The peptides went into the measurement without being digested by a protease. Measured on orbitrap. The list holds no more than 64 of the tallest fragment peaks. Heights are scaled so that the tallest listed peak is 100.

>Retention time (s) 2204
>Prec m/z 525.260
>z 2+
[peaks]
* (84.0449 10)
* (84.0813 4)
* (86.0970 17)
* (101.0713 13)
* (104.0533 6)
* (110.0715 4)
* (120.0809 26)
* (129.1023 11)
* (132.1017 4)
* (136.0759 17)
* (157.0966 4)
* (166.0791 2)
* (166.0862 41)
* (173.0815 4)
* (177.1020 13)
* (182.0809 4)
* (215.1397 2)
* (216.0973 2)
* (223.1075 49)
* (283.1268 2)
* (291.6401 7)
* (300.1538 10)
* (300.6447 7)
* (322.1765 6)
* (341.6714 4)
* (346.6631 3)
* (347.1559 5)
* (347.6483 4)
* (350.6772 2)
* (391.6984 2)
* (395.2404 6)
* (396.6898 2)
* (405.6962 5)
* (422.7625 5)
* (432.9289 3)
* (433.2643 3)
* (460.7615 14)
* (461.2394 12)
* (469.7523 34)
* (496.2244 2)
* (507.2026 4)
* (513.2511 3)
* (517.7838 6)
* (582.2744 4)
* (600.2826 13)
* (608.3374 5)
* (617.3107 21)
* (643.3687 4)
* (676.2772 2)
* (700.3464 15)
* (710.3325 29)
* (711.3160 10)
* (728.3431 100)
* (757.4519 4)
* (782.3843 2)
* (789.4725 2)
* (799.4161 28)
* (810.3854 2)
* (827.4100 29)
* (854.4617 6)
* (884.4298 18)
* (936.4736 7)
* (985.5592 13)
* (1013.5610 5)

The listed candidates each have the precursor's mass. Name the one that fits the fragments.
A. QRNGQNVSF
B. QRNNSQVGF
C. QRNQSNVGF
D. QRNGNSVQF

QRNNSQVGF, candidate B. b and y ions matched in the spectrum: 3 for A, 9 for B, 7 for C and 3 for D.

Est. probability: 99%
Peak annotations:
- y1, 166.0862
- y2, 223.1075
- y3, 322.1765
- b4, 513.2511
- b5, 600.2826
- b5^2, 300.6447
- b6, 728.3431
- b7, 827.4100
- b8, 884.4298
- b4-NH3, 496.2244
- b5-H2O, 582.2744
- b5-H2O^2, 291.6401
- b6-H2O, 710.3325
- b6-NH3, 711.3160
- b7-NH3, 810.3854
- b7-NH3^2, 405.6962
- a1, 101.0713
- a6, 700.3464
- a7, 799.4161
- int. VG-CO, 129.1023
- int. VG, 157.0966
- int. SQ, 216.0973
- Q-NH3 immonium, 84.0449
- F immonium, 120.0809